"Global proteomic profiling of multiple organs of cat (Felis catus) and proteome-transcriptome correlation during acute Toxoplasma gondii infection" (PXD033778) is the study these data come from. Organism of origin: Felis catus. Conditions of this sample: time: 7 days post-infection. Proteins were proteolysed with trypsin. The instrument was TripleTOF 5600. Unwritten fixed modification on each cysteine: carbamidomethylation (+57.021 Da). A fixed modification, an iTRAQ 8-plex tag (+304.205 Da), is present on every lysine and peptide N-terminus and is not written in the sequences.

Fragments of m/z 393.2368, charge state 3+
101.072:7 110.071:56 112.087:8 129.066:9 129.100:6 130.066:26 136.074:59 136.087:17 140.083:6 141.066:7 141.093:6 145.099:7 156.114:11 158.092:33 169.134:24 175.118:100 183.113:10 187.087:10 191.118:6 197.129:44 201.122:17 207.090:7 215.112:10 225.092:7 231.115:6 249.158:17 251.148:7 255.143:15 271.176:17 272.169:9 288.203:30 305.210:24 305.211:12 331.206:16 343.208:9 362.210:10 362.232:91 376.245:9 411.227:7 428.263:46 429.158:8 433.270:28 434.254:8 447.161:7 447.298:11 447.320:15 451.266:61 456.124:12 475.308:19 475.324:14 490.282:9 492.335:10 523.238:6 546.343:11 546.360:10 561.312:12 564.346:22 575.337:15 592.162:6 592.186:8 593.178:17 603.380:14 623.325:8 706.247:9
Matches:
1. QLAAFAPR (99%)
Elemental formula: C47[13C]7H88N15[15N]O13
Theoretical neutral mass: 1176.6922 Da
Mass error: -3.1 ppm
Explained intensity: 20%
Cleavages seen: 5 of 7
Protein match: Transmembrane protein 201 (TMEM201, A0ABI8ALT9)
Residues: 134-141
Protein's organism: Felis catus
What each peak is: y1 (175.118), y1-NH3 (158.092), b1 (433.270), y2-NH3 (255.143), intact tag (305.211), y5 (561.312), y3 (343.208), y2 (272.169), immonium R-NH3 (112.087), immonium Q (101.072)